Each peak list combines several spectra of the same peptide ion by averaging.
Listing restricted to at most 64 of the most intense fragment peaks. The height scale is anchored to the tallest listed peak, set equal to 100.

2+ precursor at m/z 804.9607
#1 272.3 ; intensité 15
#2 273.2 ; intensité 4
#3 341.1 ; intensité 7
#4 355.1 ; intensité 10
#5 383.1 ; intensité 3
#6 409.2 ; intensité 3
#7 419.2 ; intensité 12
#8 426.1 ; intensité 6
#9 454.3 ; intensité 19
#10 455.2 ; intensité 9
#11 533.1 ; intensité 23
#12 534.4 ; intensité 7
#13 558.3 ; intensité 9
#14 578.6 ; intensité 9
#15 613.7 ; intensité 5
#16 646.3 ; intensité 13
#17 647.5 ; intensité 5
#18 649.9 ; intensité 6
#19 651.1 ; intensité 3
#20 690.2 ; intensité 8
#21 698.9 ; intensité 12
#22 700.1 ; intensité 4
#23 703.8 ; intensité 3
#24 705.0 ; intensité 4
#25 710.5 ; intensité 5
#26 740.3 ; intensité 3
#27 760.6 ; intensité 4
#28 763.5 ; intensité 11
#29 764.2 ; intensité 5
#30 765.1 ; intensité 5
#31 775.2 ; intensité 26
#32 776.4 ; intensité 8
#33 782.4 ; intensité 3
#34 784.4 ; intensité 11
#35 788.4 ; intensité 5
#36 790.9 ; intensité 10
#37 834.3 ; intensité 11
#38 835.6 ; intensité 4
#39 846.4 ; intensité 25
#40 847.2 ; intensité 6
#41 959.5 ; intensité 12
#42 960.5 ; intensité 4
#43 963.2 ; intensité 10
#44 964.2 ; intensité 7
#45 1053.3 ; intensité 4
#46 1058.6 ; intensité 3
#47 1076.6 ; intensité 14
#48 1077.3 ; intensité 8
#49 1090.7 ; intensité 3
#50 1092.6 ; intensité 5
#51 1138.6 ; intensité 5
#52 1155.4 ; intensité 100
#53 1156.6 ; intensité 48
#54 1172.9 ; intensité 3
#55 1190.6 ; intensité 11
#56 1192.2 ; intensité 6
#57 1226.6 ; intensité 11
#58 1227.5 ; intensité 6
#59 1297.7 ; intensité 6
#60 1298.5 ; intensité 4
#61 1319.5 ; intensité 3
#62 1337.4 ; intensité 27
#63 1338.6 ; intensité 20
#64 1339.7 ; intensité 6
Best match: VIVAAPVIAELNM(+15.99)PR - 0.99
Chemical formula: C72H125N19O20S | Monoisotopic mass: 1607.9069 Da | Protein's organism: Escherichia coli
Fragment ions:
mz,ion
1155.4,y10
1156.6,y10 isotope
775.2,y6
846.4,y7
533.1,y4
454.3,b5
272.3,y2
1076.6,b11
646.3,y5
419.2,y3
698.9,y13^2+
959.5,y8
1226.6,y11
1190.6,b12
763.5,b8
834.3,b9
355.1,a4
578.6,y10^2+
1297.7,y12
1227.5,y11 isotope
426.1,a5
1138.6,y10-17
960.5,y8 isotope
1298.5,y12 isotope
383.1,b4

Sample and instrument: Species sampled: Escherichia coli. Fragmentation | CID. The fragment scans are low resolution (about ±0.5 m/z).